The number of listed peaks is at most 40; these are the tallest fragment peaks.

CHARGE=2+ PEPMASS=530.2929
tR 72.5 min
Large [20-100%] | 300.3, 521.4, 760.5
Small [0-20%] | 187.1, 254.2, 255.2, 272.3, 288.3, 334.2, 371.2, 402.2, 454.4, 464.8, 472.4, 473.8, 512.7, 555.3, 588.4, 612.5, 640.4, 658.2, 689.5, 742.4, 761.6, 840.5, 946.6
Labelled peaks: 288.3: y2 +LR | 402.2: y3 +N | 588.4: y4 +W | 689.5: y5 +T | 760.5: y6 +A | 946.6: y7 +W | 473.8: y7++ | 300.3: b2 +IW | 371.2: b3 +A | 472.4: b4 +T | 742.4: y6-H2O | 464.8: y7-H2O++ | 454.4: b4-H2O | 640.4: b5-H2O | 272.3: a2 | 521.4: p-H2O++ | 761.6: y6 isotope
Candidate: IWATWNLR - 99%
Modifications: none | Theoretical neutral mass: 1058.5661 Da | Intensity explained: 94% | Bond coverage: 6 of 7 | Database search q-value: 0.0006 | Order taken from the database: L7-R8

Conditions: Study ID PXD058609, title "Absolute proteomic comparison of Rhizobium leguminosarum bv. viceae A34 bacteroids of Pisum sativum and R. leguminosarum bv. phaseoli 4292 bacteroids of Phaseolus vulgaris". Sample conditions: material: root nodule bacteroids. Digestion of the proteins employed trypsin. MS instrument: LTQ Orbitrap | fragmentation: CID. Low-resolution MS/MS; allow 0.5 m/z on fragment masses.